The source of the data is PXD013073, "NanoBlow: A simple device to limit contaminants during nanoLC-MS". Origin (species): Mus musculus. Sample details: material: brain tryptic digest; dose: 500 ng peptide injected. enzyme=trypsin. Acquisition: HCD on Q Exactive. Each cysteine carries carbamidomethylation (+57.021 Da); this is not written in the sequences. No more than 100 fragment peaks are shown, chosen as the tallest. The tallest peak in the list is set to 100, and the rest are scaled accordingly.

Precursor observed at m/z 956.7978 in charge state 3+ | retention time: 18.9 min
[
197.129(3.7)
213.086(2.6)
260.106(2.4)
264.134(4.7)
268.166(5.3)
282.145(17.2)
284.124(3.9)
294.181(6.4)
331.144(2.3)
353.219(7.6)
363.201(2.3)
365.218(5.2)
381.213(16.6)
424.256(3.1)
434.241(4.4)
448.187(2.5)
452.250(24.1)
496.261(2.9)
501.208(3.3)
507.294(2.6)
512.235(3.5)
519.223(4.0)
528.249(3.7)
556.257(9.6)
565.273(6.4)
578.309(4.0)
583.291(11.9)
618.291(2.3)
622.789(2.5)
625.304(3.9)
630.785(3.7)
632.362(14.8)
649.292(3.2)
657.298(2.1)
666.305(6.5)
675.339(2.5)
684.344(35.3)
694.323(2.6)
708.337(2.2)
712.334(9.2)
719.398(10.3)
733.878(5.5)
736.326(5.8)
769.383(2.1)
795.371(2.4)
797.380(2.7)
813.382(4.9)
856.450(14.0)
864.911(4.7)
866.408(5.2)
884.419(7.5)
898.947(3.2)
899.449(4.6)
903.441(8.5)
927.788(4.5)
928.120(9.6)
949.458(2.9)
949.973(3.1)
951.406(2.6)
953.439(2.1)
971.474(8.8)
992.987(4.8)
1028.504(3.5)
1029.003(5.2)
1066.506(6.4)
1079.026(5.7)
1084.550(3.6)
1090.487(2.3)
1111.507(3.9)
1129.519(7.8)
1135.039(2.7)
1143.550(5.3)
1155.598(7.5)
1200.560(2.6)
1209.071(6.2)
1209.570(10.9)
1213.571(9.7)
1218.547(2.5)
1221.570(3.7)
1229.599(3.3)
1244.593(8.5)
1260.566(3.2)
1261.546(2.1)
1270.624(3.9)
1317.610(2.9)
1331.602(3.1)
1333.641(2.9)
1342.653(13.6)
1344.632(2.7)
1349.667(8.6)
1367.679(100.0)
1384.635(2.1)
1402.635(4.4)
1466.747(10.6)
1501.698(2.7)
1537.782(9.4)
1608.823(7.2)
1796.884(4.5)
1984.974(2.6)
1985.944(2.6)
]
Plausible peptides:
  SPPVAMETASTGMAAVPDALDHSPSSTLK (prob. 98%)
Mods: none
Formula: C121H198N32O44S2
Monoisotopic mass: 2867.3681 Da
Mass error: +1.2 ppm
Explained intensity: 82%
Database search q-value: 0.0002
Organism: Mus musculus
Measured neutral mass: 2867.372 Da
Fragment assignments: 632.362 (y6) | 719.398 (y7) | 856.450 (y8) | 971.474 (y9) | 1155.598 (y11) | 578.309 (y11++) | 1270.624 (y12) | 1367.679 (y13) | 684.344 (y13++) | 1466.747 (y14) | 733.878 (y14++) | 1537.782 (y15) | 1608.823 (y16) | 1796.884 (y18) | 898.947 (y18++) | 1984.974 (y20) | 992.987 (y20++) | 1028.504 (y21++) | 1079.026 (y22++) | 1143.550 (y23++) | 1209.071 (y24++) | 1244.593 (y25++) | 1342.653 (y27++) | 927.788 (y28+++) | 282.145 (b3) | 381.213 (b4) | 452.250 (b5) | 583.291 (b6) | 712.334 (b7) | 813.382 (b8) | 884.419 (b9) | 1129.519 (b12) | 1260.566 (b13) | 1331.602 (b14) | 1402.635 (b15) | 1501.698 (b16) | 1349.667 (y13-H2O) | 675.339 (y13-H2O++) | 1135.039 (y23-NH3++) | 1200.560 (y24-NH3++) | 1333.641 (y27-H2O++) | 264.134 (b3-H2O) | 363.201 (b4-H2O) | 434.241 (b5-H2O) | 694.323 (b7-H2O) | 795.371 (b8-H2O) | 866.408 (b9-H2O) | 953.439 (b10-H2O) | 1111.507 (b12-H2O) | 1384.635 (b15-H2O) | 353.219 (a4) | 424.256 (a5) | 197.129 (internal PV) | 213.086 (internal PD) | 260.106 (internal GMA) | 268.166 (internal PVA) | 284.124 (internal PDA) | 294.181 (internal PPV) | 331.144 (internal GMAA) | 365.218 (internal PPVA) | 496.261 (internal PPVAM) | 512.235 (internal PDALD) | 528.249 (internal PVAME) | 625.304 (internal PPVAME) | 649.292 (internal PDALDH) | 899.449 (y18++ M+1) | 928.120 (y28+++ M+1) | 1029.003 (y21++ M+1) | 1209.570 (y24++ M+1)